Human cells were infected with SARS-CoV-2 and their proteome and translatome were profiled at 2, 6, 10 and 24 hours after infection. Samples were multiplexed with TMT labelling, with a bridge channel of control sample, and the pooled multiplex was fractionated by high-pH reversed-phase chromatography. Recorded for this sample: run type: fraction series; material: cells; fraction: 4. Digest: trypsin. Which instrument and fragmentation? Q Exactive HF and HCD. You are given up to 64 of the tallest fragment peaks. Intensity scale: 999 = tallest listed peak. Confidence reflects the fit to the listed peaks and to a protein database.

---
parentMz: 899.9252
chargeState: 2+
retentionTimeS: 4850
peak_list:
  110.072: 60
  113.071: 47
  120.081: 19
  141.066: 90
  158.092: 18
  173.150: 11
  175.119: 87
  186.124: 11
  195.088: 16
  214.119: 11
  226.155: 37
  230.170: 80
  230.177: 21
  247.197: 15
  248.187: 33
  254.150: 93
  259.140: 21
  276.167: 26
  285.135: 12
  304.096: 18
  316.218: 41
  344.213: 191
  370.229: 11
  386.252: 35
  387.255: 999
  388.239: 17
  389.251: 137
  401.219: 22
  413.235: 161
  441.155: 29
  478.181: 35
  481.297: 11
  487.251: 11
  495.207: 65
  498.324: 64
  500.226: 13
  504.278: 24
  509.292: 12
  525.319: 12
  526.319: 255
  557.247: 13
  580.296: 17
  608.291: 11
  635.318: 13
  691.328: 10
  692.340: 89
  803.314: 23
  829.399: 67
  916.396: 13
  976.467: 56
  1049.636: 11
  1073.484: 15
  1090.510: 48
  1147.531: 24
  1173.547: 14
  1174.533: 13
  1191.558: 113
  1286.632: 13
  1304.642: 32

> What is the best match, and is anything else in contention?
(+229.16)-NC(+47.98)LTNFHGMDLTR
ID confidence: probable, 90%
Competing matches: nothing close

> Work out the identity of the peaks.
175.119 (y1 +R), 276.167 (y2 +T), 389.251 (y3 +L), 504.278 (y4 +D), 635.318 (y5 +M), 692.340 (y6 +G), 829.399 (y7 +H), 976.467 (y8 +F), 1090.510 (y9 +N), 1191.558 (y10 +T), 1304.642 (y11 +L), 344.213 (b1 +(+229.16)-N), 495.207 (b2 +C(+47.98)), 608.291 (b3 +L), 158.092 (y1-NH3), 259.140 (y2-NH3), 487.251 (y4-NH3), 1073.484 (y9-NH3), 1173.547 (y10-H2O), 1174.533 (y10-NH3), 1286.632 (y11-H2O), 478.181 (b2-NH3), 691.328 (b4-H2O), 316.218 (a1), 580.296 (a3), 304.096 (GMD internal), 441.155 (HGMD internal), 500.226 (TNFH internal), 110.072 (immonium H), 120.081 (immonium F), 230.170 (cleaved tag)

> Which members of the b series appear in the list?
b1, b2 and b3.

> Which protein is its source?
Small ribosomal subunit protein eS1 (RPS3A, P61247), residues 95 to 107.